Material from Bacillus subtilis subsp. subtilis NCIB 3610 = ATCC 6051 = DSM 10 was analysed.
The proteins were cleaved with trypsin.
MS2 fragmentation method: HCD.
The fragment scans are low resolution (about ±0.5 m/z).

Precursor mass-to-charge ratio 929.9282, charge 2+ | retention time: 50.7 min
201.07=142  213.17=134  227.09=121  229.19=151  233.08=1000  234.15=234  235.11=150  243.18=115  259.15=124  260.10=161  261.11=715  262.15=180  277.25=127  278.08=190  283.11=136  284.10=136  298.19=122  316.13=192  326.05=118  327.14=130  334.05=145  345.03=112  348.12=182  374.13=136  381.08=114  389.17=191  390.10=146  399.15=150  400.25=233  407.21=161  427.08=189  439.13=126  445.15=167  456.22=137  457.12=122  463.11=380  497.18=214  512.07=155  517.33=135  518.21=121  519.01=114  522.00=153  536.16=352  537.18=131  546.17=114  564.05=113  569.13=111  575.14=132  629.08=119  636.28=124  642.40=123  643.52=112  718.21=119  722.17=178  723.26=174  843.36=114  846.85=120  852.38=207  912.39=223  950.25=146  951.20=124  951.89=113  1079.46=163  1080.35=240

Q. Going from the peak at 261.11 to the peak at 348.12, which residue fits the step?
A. The residue mass of serine (S) is 87.03, which matches the gap of 87.01.

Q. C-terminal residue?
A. That is lysine (K).

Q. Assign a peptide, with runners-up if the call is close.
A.
1) M(ox)LSDLGFEVESVEEMK - confident

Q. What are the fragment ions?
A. a2 at 233.08 | y2-H2O at 260.10 | b2 at 261.11 | y2 at 278.08 | b3 at 348.12 | y3-H2O at 389.17 | y3 at 407.21 | b4-H2O at 445.15 | b4 at 463.11 | y4 at 536.16 | y4 13C at 537.18 | y11 2+ at 642.40 | y6 at 722.17 | y8 at 950.25 | y9 at 1079.46